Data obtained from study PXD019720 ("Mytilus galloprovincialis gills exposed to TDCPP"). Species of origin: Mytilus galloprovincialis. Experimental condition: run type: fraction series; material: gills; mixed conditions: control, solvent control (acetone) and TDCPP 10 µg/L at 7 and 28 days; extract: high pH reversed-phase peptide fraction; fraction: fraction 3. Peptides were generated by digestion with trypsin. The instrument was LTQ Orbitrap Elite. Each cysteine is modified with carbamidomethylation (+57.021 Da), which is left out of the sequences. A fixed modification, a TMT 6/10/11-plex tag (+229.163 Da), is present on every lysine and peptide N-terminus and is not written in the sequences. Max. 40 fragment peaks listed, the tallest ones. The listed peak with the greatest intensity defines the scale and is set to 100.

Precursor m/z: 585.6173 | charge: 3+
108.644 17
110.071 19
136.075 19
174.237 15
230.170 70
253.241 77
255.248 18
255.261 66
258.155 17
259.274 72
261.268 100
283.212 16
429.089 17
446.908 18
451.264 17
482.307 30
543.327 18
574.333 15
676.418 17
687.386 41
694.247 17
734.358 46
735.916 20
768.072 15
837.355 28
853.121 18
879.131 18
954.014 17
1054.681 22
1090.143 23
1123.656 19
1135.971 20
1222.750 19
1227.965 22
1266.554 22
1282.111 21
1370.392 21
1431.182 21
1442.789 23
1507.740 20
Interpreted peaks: 230.170 cleaved tag; 258.155 y2-H2O; 574.333 y5; 734.358 y6; 837.355 b6
ID: SCDTGSAICGIQTR
Match probability: 60%
Neutral mass: 1753.830 Da